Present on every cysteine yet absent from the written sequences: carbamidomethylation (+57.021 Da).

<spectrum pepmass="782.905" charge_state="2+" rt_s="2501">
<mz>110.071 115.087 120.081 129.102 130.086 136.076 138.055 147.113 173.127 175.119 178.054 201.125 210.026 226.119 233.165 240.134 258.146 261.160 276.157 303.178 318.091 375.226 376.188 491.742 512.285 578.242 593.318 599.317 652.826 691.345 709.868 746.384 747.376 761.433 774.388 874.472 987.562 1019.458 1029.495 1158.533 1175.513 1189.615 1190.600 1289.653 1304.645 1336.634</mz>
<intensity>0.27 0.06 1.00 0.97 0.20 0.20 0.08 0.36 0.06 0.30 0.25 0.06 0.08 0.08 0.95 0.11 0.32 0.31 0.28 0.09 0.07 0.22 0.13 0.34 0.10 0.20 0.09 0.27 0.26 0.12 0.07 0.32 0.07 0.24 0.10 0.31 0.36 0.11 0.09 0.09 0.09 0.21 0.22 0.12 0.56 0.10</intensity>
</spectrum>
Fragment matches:
| m/z | ion |
|---|---|
| 147.113 | y1 +K |
| 276.157 | y2 +E |
| 375.226 | y3 +V |
| 512.285 | y4 +H |
| 599.317 | y5 +S |
| 746.384 | y6 +F |
| 874.472 | y7 +K |
| 987.562 | y8 +I |
| 1189.615 | y10 +SN(deam) |
| 1304.645 | y11 +D |
| 652.826 | y11^2+ |
| 261.160 | b2 +FL |
| 376.188 | b3 +D |
| 578.242 | b5 +SN(deam) |
| 1190.600 | b10 |
| 1289.653 | b11 +V |
| 129.102 | y1-18 |
| 130.086 | y1-17 |
| 258.146 | y2-18 |
| 233.165 | a2 |
| 774.388 | prec-17^2+ |
| 318.091 | int. DSN(deam) |
| 110.071 | immonium H |
| 120.081 | immonium F |
Interpretation: FLDSN(deam)IKFSHVEK 99%
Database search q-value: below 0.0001 | Species: Homo sapiens | Residues whose order the peaks leave open: F1-L2, S4-N5

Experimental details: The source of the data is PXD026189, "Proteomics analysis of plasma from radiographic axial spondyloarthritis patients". In terms of species, the sample is from Homo sapiens. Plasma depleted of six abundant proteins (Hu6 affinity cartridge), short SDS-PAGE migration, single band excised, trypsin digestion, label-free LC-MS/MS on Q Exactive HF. The sample: material: depleted plasma; treatment: adalimumab; clinical group: axial spondyloarthritis, non-responder. Digestion protease: trypsin. Measurements were performed with Q Exactive HF as the instrument.